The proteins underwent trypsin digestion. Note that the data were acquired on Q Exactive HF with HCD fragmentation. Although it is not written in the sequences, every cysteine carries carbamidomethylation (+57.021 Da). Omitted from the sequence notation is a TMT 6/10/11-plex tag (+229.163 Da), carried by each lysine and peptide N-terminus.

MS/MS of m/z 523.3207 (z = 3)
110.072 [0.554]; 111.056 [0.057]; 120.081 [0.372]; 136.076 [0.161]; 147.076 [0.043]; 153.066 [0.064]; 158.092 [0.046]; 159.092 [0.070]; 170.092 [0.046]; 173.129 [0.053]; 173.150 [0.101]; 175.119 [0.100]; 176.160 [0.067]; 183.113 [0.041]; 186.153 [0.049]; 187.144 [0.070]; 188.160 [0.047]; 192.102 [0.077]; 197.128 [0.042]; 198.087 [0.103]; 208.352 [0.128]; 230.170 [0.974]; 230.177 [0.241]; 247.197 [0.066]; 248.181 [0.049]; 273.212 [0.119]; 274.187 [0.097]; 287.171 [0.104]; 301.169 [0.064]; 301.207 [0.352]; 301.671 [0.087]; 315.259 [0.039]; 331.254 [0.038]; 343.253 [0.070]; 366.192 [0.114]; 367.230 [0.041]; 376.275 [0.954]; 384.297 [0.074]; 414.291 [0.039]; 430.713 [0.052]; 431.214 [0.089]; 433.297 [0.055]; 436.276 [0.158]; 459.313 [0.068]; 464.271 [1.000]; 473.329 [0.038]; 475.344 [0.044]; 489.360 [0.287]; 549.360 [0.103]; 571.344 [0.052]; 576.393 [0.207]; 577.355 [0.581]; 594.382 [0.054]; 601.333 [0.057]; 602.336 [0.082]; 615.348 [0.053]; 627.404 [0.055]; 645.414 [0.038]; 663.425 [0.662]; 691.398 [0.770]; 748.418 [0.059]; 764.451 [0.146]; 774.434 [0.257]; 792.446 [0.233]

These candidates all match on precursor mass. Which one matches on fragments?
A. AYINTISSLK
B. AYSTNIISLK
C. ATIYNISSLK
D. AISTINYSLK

A

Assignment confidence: firm
Interpreted peaks: 136.076 = immonium Y, 230.170 = whole tag, 273.212 = a1, 301.207 = b1, 376.275 = y1, 436.276 = a2, 464.271 = b2, 489.360 = y2, 549.360 = a3, 576.393 = y3, 577.355 = b3, 645.414 = y4-H2O, 663.425 = y4, 691.398 = b4, 764.451 = a5, 774.434 = b5-H2O, 792.446 = b5